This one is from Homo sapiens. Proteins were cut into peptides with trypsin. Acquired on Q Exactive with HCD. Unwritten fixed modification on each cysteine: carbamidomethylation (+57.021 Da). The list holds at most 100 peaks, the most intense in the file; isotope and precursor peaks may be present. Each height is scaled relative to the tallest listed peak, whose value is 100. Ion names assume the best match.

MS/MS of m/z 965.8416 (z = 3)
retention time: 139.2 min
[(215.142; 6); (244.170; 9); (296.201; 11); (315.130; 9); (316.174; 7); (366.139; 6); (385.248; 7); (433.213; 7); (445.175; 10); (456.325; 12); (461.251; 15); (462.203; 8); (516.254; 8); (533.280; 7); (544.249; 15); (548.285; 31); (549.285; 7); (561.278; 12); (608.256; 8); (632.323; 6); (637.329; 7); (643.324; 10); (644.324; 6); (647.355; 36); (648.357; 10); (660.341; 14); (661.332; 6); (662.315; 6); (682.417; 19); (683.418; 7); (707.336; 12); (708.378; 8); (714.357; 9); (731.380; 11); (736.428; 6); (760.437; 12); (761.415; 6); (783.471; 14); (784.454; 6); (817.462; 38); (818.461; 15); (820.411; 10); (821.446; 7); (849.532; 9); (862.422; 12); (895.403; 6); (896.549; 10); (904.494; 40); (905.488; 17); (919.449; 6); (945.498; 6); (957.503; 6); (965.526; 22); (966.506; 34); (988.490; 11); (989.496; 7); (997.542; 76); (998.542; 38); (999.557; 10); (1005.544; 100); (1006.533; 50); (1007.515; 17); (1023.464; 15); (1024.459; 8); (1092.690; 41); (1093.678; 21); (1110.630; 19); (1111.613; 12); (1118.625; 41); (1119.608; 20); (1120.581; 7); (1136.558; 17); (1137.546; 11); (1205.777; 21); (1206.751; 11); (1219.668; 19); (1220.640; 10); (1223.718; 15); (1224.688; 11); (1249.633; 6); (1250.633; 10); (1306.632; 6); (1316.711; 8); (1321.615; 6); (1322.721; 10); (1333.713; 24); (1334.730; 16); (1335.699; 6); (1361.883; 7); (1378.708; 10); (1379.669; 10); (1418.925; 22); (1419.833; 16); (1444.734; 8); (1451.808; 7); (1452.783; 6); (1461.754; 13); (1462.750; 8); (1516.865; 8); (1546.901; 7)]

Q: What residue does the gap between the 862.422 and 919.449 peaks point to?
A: gap=57.027; residue=glycine (G); residue mass=57.021

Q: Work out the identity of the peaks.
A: 315.130 b3; 433.213 int. GEFV; 445.175 b4-NH3; 461.251 y4; 462.203 b4; 533.280 a5; 544.249 b5-NH3; 548.285 y5; 549.285 y5 iso1; 561.278 b5; 647.355 y6; 648.357 y6 iso1; 660.341 b6; 714.357 b7-NH3; 731.380 b7; 760.437 y7; 817.462 y8; 818.461 y8 iso1; 862.422 b8; 904.494 y9; 919.449 b9; 1005.544 y10; 1118.625 y11; 1219.668 y12; 1333.713 y13

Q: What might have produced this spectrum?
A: QGEFVVAMGSPFALQNTITSGIVSSAQR
Chance of being right: 0.99
Not ruled out: none close

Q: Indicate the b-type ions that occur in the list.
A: b3, b4, b5, b6, b7, b8 and b9.